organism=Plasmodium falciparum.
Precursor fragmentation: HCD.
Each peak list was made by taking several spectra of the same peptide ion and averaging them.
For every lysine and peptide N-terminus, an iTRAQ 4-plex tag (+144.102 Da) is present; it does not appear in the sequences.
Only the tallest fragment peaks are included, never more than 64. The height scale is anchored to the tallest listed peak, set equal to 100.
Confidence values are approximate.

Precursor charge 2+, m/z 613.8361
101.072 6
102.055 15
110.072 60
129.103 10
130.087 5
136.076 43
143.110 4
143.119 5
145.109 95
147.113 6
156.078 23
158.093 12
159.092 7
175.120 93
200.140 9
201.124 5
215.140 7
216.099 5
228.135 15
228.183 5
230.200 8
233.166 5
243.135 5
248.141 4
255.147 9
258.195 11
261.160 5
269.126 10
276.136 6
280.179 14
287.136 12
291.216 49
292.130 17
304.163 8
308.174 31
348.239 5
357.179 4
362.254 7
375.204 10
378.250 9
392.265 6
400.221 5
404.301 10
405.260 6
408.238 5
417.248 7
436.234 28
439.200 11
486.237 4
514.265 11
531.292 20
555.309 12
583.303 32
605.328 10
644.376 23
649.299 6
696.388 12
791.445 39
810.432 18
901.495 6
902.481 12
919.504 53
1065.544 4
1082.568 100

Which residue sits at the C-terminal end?
It is arginine (R).

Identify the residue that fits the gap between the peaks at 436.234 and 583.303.
Peak-to-peak difference 147.069; matches phenylalanine (F), residue mass 147.068.

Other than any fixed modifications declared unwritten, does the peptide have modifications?
Modifications to report: none.

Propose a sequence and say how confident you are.
YQFINIER, 99%

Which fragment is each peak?
Q immonium at 101.072, E immonium at 102.055, Y immonium at 136.076, cleaved tag at 145.109, y1-NH3 at 158.093, y1 at 175.120, internal IN-CO at 200.140, internal IE-CO at 215.140, internal IN at 228.135, internal FI-CO at 233.166, internal IE at 243.135, internal QF-CO at 248.141, internal FI at 261.160, internal QF at 276.136, a1 at 280.179, y2-NH3 at 287.136, y2 at 304.163, b1 at 308.174, internal NIE at 357.179, internal FIN at 375.204, y3-NH3 at 400.221, a2 at 408.238, y3 at 417.248, b2 at 436.234, y4-NH3 at 514.265, y4 at 531.292, a3 at 555.309, b3 at 583.303, parent-NH3²⁺ at 605.328, y5 at 644.376, b4 at 696.388, y6 at 791.445, b5 at 810.432, y7-H2O at 901.495, y7-NH3 at 902.481, y7 at 919.504

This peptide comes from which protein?
Profilin (Pfn, Q8I2J4), residues 101 to 108.